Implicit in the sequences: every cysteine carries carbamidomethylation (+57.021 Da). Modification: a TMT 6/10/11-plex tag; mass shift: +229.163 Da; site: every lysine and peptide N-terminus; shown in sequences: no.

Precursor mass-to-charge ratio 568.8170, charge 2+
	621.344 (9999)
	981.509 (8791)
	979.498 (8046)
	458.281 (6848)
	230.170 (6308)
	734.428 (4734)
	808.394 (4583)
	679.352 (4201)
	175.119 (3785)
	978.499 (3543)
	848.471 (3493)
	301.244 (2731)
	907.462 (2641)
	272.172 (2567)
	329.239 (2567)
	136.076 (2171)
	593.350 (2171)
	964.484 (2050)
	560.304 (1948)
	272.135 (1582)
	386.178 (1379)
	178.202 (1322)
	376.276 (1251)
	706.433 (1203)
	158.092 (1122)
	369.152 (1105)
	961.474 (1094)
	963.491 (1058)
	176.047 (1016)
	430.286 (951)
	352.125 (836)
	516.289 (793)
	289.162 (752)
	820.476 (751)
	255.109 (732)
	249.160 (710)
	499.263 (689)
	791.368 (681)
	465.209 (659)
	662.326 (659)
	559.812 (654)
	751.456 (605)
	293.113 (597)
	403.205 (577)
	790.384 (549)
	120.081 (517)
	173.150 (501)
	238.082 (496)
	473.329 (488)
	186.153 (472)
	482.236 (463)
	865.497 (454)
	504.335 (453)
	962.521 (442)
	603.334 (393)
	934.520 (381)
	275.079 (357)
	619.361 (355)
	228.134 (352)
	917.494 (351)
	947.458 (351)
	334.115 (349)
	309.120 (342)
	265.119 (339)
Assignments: immonium Y at 136.076, y1-NH3 at 158.092, y1 at 175.119, int. LN at 228.134, tag ion at 230.170, int. EY-CO at 265.119, y2-NH3 at 272.135, y2 at 289.162, int. EY at 293.113, a1 at 301.244, b1 at 329.239, y3-NH3 at 386.178, y3 at 403.205, a2 at 430.286, b2 at 458.281, y4-NH3 at 499.263, y4 at 516.289, prec-H2O++ at 559.812, prec-NH3++ at 560.304, a3 at 593.350, b3-H2O at 603.334, b3 at 621.344, y5-NH3 at 662.326, y5 at 679.352, a4 at 706.433, b4 at 734.428, y6-H2O at 790.384, y6-NH3 at 791.368, y6 at 808.394, a5 at 820.476, b5 at 848.471, a6 at 934.520, b6 at 962.521
First choice: VEYLNNR, probability 99%
Modified residues: only the fixed ones
Chemical formula: C47[13C]4H82N13[15N]O15
Calculated mass: 1135.6189 Da
Precursor mass error: +0.5 ppm
Intensity explained: 62%
Backbone bonds with an ion: 6 of 6
Protein: Plasminogen (Plg, P20918)
Protein positions: 734-740
Taxon: Mus musculus
Order taken from the database: none

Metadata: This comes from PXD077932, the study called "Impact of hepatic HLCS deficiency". Sample origin: Mus musculus. Experimental condition: run type: fraction series; material: liver; genotype: Hlcs floxed; time: 24 h fasted; tmt mix: eGFP-injected control and iCre-injected Hlcs liver knockout; fraction: 13. Protease for the digest: trypsin. Spectra were recorded on Orbitrap Fusion Lumos using HCD fragmentation.